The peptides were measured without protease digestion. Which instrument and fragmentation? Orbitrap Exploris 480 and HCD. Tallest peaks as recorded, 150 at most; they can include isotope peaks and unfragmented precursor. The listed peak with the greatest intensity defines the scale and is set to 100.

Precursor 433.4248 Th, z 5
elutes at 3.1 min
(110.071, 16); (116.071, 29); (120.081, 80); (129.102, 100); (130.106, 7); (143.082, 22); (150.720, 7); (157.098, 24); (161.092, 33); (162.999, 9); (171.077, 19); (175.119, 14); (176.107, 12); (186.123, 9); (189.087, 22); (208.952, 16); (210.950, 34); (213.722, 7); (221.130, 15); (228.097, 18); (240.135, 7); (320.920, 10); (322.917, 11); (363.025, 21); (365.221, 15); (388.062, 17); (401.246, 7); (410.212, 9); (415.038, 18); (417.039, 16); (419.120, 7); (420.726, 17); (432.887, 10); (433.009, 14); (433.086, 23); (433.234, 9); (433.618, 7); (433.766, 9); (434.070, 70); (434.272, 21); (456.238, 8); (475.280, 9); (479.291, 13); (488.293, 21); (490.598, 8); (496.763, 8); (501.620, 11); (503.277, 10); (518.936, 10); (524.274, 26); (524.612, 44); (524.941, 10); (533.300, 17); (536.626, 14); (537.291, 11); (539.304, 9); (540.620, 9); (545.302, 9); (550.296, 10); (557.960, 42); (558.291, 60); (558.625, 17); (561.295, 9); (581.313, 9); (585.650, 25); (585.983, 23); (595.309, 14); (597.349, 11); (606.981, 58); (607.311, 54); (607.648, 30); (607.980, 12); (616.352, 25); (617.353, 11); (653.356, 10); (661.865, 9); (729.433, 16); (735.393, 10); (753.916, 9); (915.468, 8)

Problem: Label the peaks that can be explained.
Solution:
110.071	immonium H
120.081	immonium F
161.092	a2
171.077	b2-H2O
175.119	y1
189.087	b2
228.097	b3-H2O
365.221	y7 2+
488.293	y5
490.598	y14 3+
524.274	y15 3+
524.612	y15 3+ 13C
533.300	y11 2+
557.960	y16 3+
558.291	y16 3+ 13C
558.625	y16 3+ 13C2
597.349	y12 2+
606.981	y17 3+
607.311	y17 3+ 13C
607.648	y17 3+ 13C2
607.980	y17 3+ 13C3
616.352	y6
617.353	y6 13C
653.356	y13-NH3 2+
661.865	y13 2+
729.433	y7
735.393	y14 2+

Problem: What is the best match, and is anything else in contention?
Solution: STGVFTTM[+15.9949]EKAGAHLQGGAKR - very strong, 99%

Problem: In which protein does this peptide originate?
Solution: Glyceraldehyde-3-phosphate dehydrogenase (GAPDH, P04406, Homo sapiens), residues 98 to 118.